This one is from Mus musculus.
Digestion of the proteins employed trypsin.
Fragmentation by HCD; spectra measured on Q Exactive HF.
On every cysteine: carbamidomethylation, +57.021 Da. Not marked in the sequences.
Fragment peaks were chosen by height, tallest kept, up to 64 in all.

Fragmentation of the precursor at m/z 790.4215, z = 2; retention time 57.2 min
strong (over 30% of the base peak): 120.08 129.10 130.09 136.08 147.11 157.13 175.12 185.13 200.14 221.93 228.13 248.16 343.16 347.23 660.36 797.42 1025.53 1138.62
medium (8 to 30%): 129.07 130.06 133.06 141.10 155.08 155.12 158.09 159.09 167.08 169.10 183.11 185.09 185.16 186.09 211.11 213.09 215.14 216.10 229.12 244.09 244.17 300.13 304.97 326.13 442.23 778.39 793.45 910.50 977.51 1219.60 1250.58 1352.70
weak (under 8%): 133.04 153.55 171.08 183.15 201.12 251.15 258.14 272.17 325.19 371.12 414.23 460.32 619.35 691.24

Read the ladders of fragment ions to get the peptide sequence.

The neutral mass of the precursor (m/z 790.4215, 2+) is 1578.828 Da.

For the y series, read from the C-terminus and start from water plus a proton (19.018):
y1 147.11: +128.09 = K
y2 248.16: +101.05 = T
y 660.36: +412.20 = residues not identified by this step
y 797.42: +137.06 = H
y 910.50: +113.08 = L/I
y 1025.53: +115.03 = D
y 1138.62: +113.09 = L/I
y 1352.70: +214.08 = a gap that may be D + V (this step gives no order)
Difference between MH+ and the last y ion: 227.14 = a gap that may be A + R, or L/I + N, or Q + V (this step gives no order)

For the b series, read from the N-terminus and start from a proton (1.007):
b2 228.13: +227.12 = a gap that may be A + R, or L/I + N, or Q + V (this step gives no order)
b3 343.16: +115.03 = D
b4 442.23: +99.07 = V
b 977.51: +535.28 = residues not identified by this step
b 1219.60: +242.09 = a gap that may be N + Q (this step gives no order)
The gap from the last b ion to the whole peptide (MH+, less water) is 342.23, which corresponds to residues not identified by this step

Joining the ladders at b 977.51 and y 660.36: 57.03 = G
Joining the ladders at b 1219.60 and y 248.16: 113.08 = L/I

Together the steps give [227.12 Da]DVLDLHG[242.09 Da]LTK, with each open stretch written as its mass. L is written for L/I.

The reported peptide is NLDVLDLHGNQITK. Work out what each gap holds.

227.12: NL, 227.127 by calculation
242.09: NQ, 242.102 by calculation
Whole peptide: calculated 1578.837 Da, measured 1578.828.

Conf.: confident
Annotated peaks:
129.10 y_1-H2O
130.09 y_1-NH3
147.11 y_1
200.14 a_2
201.12 int(LD-CO)
211.11 b_2-NH3
215.14 int(IT)
228.13 b_2
229.12 int(LD)
248.16 y_2
251.15 int(LH)
300.13 int(GNQ)
326.13 b_3-NH3
343.16 b_3
414.23 a_4
442.23 b_4
619.35 y_11^2
660.36 y_6
797.42 y_7
910.50 y_8
977.51 b_9
1025.53 y_9
1138.62 y_10
1219.60 b_11
1352.70 y_12